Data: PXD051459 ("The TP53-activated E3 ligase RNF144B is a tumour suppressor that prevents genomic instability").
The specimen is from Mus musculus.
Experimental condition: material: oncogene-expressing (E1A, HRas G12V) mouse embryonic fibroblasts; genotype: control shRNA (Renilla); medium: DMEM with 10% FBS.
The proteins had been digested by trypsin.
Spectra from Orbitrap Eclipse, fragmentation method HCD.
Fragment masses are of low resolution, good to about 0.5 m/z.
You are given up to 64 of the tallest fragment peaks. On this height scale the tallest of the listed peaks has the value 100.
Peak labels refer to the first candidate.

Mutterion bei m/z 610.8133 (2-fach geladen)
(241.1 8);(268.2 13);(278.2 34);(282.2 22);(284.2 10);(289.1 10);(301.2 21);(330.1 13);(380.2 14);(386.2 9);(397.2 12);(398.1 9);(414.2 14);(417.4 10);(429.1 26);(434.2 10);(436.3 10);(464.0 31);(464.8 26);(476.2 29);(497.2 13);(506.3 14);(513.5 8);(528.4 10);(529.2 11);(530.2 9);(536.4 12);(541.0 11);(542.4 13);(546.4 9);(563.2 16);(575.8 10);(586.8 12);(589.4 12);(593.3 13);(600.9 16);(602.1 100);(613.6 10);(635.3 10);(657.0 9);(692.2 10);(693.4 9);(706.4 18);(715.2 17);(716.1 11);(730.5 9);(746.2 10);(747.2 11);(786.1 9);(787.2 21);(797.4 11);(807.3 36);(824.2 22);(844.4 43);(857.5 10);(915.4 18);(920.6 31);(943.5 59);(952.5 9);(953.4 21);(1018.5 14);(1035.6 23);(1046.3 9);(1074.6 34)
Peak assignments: 278.2 y2 | 284.2 b3-NH3 | 301.2 b3 | 386.2 a4 | 397.2 b4-NH3 | 497.2 b5-H2O | 506.3 y4 | 602.1 p-H2O++ | 635.3 y5 | 706.4 y6 | 807.3 y7 | 844.4 b8 | 920.6 y8 | 943.5 b9 | 1018.5 y9-NH3 | 1035.6 y9 | 1074.6 b10
Peptide candidates: {"KGDLTAEEVMK": "firm, 99%"}
Formula: C51H89N13O19S; Calculated mass: 1219.6118 Da; Precursor error: +0.2 ppm; Matched intensity: 43%; Backbone bonds with an ion: 9 of 10; Measured neutral mass: 1219.612 Da; Order taken from the database: K1-G2